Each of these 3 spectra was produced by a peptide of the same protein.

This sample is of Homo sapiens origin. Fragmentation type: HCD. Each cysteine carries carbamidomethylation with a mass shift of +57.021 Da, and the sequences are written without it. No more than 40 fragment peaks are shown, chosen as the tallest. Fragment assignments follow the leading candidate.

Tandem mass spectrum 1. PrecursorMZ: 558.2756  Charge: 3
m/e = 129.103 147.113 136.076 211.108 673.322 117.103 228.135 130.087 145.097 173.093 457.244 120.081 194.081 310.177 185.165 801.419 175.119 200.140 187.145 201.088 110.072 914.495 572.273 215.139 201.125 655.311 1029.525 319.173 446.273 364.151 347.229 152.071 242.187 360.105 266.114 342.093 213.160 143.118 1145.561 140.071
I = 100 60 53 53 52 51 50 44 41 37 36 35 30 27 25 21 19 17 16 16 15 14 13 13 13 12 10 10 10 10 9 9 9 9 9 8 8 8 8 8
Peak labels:
  147.113 y1 +K
  310.177 y2 +Y
  457.244 y3 +F
  572.273 y4 +D
  673.322 y5 +T
  801.419 y6 +K
  914.495 y7 +L
  1029.525 y8 +D
  228.135 b2 +VQ
  129.103 y1-H2O
  130.087 y1-NH3
  655.311 y5-H2O
  211.108 b2-NH3
  200.140 a2
  145.097 int(TA-CO)
  173.093 int(TA)
  201.088 int(AE)
  242.187 int(LK)
  342.093 int(EDD-H2O)
  360.105 int(EDD)
  364.151 int(TDF)
  120.081 imm(F)
  136.076 imm(Y)
Potential peptides:
* VQTAEDDLKTDFYK | 99%

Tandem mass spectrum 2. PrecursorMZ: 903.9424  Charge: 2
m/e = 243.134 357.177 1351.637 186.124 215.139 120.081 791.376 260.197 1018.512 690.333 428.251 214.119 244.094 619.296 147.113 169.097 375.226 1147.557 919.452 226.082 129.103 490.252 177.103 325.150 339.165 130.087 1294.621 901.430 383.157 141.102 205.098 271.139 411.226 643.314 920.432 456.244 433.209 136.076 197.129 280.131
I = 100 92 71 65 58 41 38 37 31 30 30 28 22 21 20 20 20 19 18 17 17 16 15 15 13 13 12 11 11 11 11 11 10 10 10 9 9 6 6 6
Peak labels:
  147.113 y1 +K
  260.197 y2 +L
  375.226 y3 +D
  490.252 y4 +D
  619.296 y5 +E
  690.333 y6 +A
  791.376 y7 +T
  919.452 y8 +Q
  1018.512 y9 +V
  1147.557 y10 +E
  1294.621 y11 +F
  1351.637 y12 +G
  243.134 b2 +LE
  357.177 b3 +N
  456.244 b4 +V
  129.103 y1-H2O
  130.087 y1-NH3
  901.430 y8-H2O
  339.165 b3-H2O
  643.314 b6-NH3
  215.139 a2
  428.251 a4
  177.103 int(GF-CO)
  186.124 int(NV-CO)
  205.098 int(GF)
  214.119 int(NV)
  226.082 int(EN-H2O)
  244.094 int(EN)
  271.139 int(NVG)
  433.209 int(VGFE)
  120.081 imm(F)
Potential peptides:
* LENVGFEVQTAEDDLK | 99%

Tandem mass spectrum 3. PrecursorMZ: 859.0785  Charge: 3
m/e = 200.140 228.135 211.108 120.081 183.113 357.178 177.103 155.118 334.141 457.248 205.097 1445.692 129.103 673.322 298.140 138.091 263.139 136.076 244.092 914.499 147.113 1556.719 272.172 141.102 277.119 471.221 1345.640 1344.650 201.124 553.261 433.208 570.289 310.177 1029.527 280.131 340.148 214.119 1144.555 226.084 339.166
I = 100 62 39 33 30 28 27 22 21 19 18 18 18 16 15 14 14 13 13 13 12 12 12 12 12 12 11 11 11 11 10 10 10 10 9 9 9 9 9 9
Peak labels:
  147.113 y1 +K
  310.177 y2 +Y
  457.248 y3 +F
  673.322 y5 +TD
  914.499 y7 +LK
  1029.527 y8 +D
  1144.555 y9 +D
  1445.692 y12 +TAE
  228.135 b2 +NL
  357.178 b3 +E
  471.221 b4 +N
  570.289 b5 +V
  129.103 y1-H2O
  1556.719 y13-NH3
  211.108 b2-NH3
  339.166 b3-H2O
  340.148 b3-NH3
  553.261 b5-NH3
  200.140 a2
  177.103 int(GF-CO)
  205.097 int(GF)
  214.119 int(NV)
  226.084 int(EN-H2O)
  244.092 int(EN)
  277.119 int(FE)
  334.141 int(GFE)
  433.208 int(VGFE)
  120.081 imm(F)
  136.076 imm(Y)
Potential peptides:
* NLENVGFEVQTAEDDLKTDFYK | 99%

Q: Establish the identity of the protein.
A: Complement component C6 (C6, P13671).

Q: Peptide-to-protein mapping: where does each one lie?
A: NLENVGFEVQTAEDDLKTDFYK (235-256), LENVGFEVQTAEDDLK (236-251), VQTAEDDLKTDFYK (243-256).

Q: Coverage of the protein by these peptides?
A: Residues covered: 22; residues in the protein: 934; coverage: 2%.